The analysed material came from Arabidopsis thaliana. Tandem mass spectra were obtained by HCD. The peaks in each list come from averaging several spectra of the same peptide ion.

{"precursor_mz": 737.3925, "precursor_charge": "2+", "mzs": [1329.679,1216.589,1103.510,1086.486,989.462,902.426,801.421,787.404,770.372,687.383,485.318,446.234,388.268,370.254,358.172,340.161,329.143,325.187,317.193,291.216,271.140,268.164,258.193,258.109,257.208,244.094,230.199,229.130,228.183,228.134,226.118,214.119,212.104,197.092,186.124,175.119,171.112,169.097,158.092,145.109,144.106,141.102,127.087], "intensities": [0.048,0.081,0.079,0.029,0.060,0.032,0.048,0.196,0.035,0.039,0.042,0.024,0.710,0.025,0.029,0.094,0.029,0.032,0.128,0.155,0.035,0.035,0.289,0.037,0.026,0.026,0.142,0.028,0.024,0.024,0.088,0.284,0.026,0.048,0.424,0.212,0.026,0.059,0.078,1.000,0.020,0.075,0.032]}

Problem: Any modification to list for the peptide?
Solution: Yes, report an iTRAQ 4-plex tag on the N-terminus.

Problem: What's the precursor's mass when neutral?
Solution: Multiplying (m/z − 1.00728) by 2 gives a neutral mass of 1472.770 Da.

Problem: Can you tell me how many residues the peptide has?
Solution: The peptide is 12 residues long.

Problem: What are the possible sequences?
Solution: [+144.1021]-IINSDNVQEAAR, confident

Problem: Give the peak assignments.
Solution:
145.11	tag ion
158.09	y1-NH3
175.12	y1
229.13	y2-NH3
230.20	a1
258.19	b1
317.19	y3
329.14	internal-DNV
446.23	y4
485.32	b3
687.38	b5
770.37	y7-NH3
787.40	y7
801.42	b6
902.43	y8
989.46	y9
1086.49	y10-NH3
1103.51	y10
1216.59	y11

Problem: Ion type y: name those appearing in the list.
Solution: y1, y3, y4, y7, y8, y9, y10 and y11.

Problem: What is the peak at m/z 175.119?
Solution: It is y1 at m/z 175.119: the last residue (R), charge 1+.

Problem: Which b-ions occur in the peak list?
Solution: b1, b3, b5 and b6.